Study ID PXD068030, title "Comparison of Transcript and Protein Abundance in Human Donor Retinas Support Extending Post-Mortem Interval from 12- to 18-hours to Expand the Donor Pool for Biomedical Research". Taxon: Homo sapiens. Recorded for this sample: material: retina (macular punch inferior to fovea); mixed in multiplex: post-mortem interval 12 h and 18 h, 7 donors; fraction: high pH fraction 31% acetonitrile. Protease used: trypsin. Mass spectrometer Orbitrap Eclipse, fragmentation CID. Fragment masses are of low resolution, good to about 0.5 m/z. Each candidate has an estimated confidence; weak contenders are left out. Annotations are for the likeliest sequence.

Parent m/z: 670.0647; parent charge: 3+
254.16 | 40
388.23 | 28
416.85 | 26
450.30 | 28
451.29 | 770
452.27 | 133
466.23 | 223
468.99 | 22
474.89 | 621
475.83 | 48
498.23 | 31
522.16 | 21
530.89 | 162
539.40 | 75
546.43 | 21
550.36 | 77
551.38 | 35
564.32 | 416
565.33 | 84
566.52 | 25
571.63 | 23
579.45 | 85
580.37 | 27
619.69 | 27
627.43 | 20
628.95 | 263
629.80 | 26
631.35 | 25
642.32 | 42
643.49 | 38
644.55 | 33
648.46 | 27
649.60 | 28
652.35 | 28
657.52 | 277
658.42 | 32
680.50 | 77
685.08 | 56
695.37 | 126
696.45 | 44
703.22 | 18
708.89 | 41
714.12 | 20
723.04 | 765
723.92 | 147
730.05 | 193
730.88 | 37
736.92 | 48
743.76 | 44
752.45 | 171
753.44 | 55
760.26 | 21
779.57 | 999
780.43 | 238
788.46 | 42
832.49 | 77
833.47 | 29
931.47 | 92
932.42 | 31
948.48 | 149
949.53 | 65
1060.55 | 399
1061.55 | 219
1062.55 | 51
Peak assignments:
ion	m/z
y(1)	451.29
y(1) isotope	452.27
y(6)++	474.89
b(6)++	530.89
y(7)++	539.40
y(2)	564.32
y(2) isotope	565.33
b(7)++	579.45
b(8)++	628.95
b(9)++	657.52
y(3)	695.37
y(3) isotope	696.45
b(10)++	723.04
y(4)	752.45
y(4) isotope	753.44
b(11)++	779.57
b(4)	832.49
b(5)	931.47
b(5) isotope	932.42
y(6)	948.48
y(6) isotope	949.53
b(6)	1060.55
b(6) isotope	1061.55
Ranked matches:
* [TMTpro]-VWLEVEPVGMLK[TMTpro]	0.99
Formula: C82[13C]14H156N16[15N]4O23S
Calculated monoisotopic mass: 2007.1724 Da
Mass error: -0.1 ppm
Protein: Cell surface glycoprotein MUC18 (MCAM, P43121)
Location: 252-263
Species: Homo sapiens